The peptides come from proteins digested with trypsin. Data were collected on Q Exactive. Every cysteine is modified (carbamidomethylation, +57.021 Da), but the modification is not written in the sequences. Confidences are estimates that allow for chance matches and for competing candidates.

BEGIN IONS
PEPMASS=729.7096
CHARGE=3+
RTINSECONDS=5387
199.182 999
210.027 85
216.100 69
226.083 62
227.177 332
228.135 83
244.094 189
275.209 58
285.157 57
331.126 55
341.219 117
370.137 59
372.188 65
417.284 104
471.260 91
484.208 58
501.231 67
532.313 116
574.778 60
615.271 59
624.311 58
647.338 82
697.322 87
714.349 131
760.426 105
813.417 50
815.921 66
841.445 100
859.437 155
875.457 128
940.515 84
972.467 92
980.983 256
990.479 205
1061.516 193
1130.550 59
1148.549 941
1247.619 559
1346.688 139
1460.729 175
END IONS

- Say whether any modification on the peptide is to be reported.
  No, none to report.

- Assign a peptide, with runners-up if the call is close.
  IINESGLNVVSADDLDDAAKK [confident, 99%]

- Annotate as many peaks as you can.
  {"y(2) +KK": 275.209, "y(4) +AA": 417.284, "y(5) +D": 532.313, "y(6) +D": 647.338, "y(7) +L": 760.426, "y(8) +D": 875.457, "y(9) +D": 990.479, "y(10) +A": 1061.516, "y(11) +S": 1148.549, "y(11)^2": 574.778, "y(12) +V": 1247.619, "y(12)^2": 624.311, "y(13) +V": 1346.688, "y(14) +N": 1460.729, "y(16)^2 +GL": 815.921, "y(17)^2 +S": 859.437, "y(19)^2 +NE": 980.983, "b(2) +II": 227.177, "b(3) +N": 341.219, "b(8)": 841.445, "b(9) +V": 940.515, "y(9)-H2O": 972.467, "a(2)": 199.182, "internal-NE-CO": 216.100, "internal-NE-H2O": 226.083, "internal-IN": 228.135, "internal-NE": 244.094, "internal-GLN": 285.157, "internal-NES": 331.126, "internal-SGLN": 372.188}

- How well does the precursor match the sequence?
  Error in ppm: +0.1 (calculated m/z 729.7095).

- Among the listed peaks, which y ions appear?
  y2, y4, y5, y6, y7, y8, y9, y10, y11, y12, y13, y14, y16, y17 and y19.